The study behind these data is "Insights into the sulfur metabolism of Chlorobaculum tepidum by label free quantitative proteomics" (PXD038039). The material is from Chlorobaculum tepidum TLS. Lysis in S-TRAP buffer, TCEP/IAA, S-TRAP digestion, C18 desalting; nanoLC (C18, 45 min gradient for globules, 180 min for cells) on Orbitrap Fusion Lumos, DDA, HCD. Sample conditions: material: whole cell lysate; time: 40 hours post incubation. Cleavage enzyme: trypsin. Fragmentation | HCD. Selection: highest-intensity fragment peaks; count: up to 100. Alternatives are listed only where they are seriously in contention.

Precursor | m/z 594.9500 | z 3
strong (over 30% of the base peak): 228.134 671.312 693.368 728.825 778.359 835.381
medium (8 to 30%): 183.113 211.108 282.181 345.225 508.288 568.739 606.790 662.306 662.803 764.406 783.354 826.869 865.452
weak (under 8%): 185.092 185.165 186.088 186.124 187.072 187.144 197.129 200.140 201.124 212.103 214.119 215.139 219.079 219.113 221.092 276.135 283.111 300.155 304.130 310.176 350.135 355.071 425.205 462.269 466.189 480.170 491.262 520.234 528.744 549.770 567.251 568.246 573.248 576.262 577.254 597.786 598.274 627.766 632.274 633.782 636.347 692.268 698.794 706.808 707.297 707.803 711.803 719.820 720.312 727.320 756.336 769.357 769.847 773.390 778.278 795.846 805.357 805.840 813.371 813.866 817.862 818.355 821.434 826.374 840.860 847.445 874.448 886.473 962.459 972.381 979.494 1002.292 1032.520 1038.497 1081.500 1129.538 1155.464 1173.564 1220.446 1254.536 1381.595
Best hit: LNVDENPNTAGQYGIR, carrying a sodium ion in place of a proton (+21.982 Da) at an undetermined site
P(correct): 0.90
Marked peaks: 186.088 is int GQ | 186.124 is int NV-CO | 200.140 is a2 | 211.108 is b2-NH3 | 212.103 is int NP | 214.119 is int NV | 221.092 is int YG | 228.134 is b2 | 310.176 is b3-NH3 | 345.225 is y3 | 425.205 is b4-NH3 | 480.170 is int NVDE[Cation:Na] | 491.262 is y4-NH3 | 508.288 is y4 | 636.347 is y5 | 662.306 is y12-H2O++ | 662.803 is y12-NH3++ | 671.312 is y12++ | 693.368 is y6 | 707.297 is b6 | 719.820 is y13-H2O++ | 720.312 is y13-NH3++ | 728.825 is y13++ | 764.406 is y7 | 769.357 is y14-H2O++ | 769.847 is y14-NH3++ | 778.359 is y14++ | 826.374 is y15-H2O++ | 826.869 is y15-NH3++ | 835.381 is y15++ | 847.445 is y8-H2O | 865.452 is y8 | 979.494 is y9 | 1173.564 is y11-NH3